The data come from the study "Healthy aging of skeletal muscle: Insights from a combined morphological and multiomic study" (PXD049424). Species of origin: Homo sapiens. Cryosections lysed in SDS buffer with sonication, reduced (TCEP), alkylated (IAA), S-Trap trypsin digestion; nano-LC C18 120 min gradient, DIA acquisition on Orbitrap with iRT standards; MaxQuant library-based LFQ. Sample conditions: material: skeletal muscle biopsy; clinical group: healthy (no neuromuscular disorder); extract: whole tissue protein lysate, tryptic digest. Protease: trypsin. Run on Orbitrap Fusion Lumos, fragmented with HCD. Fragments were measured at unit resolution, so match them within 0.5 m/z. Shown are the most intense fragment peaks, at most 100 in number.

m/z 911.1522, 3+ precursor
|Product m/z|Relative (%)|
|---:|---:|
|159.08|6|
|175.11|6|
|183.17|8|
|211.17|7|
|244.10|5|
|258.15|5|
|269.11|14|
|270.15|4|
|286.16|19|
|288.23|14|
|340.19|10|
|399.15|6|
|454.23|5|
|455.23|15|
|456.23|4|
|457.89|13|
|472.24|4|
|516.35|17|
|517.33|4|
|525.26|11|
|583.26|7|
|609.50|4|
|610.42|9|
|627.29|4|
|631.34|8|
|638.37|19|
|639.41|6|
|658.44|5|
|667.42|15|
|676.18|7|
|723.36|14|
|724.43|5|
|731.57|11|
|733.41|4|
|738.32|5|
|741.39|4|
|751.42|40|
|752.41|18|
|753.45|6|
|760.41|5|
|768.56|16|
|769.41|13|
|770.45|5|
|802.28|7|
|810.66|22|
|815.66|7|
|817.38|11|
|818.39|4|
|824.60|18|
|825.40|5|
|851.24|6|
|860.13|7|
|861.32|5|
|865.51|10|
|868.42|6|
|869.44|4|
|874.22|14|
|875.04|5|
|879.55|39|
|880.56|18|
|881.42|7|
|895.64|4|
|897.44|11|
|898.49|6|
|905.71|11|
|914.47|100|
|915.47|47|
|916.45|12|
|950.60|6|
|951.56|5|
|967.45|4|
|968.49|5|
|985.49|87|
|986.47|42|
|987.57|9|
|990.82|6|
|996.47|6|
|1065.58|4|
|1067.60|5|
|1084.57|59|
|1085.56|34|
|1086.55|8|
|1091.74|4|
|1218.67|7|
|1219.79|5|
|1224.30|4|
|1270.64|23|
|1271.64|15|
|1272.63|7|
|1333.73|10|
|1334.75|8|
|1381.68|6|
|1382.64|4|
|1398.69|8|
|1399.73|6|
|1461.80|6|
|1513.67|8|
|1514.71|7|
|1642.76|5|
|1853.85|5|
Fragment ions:
159.08,imm(W)
175.11,y1
258.15,a2
269.11,b2-NH3
286.16,b2
288.23,y2
399.15,y3-H2O
454.23,b4
457.89,y8^2+
516.35,y4
517.33,y4 isotope
525.26,b5
631.34,y5
638.37,b6
639.41,b6 isotope
667.42,b12^2+
731.57,b13^2+
733.41,b7-H2O
751.42,b7
752.41,b7 isotope
760.41,y6
817.38,y7
818.39,y7 isotope
824.60,b14^2+
874.22,b15^2+
879.55,b8
880.56,b8 isotope
897.44,y8-NH3
898.49,y8-NH3 isotope
914.47,y8
915.47,y8 isotope
967.45,y9-H2O
968.49,y9-NH3
985.49,y9
986.47,y9 isotope
1067.60,y10-NH3
1084.57,y10
1085.56,y10 isotope
1218.67,b11
1219.79,b11 isotope
1270.64,y11
1271.64,y11 isotope
1333.73,b12
1334.75,b12 isotope
1381.68,y12-NH3
1382.64,y12-NH3 isotope
1398.69,y12
1399.73,y12 isotope
1461.80,b13
1513.67,y13
1514.71,y13 isotope
1642.76,y14
Suggested sequence: ERPAAIIKPLEDQWVAPGEDVELR
ID confidence: near certain
Elemental formula: C122H195N33O38
Calculated mass: 2730.4341 Da
Precursor mass error: +0.3 ppm
Explained intensity: 71%
Backbone bonds with an ion: 19 of 23
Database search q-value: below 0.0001
From protein: Obscurin (OBSCN, Q5VST9)
Position in protein: 2824-2847
Species: Homo sapiens
Observed mass: 2730.435 Da
Residues whose order the peaks leave open: E1-R2, P3-A4, P9-L10, V21-E22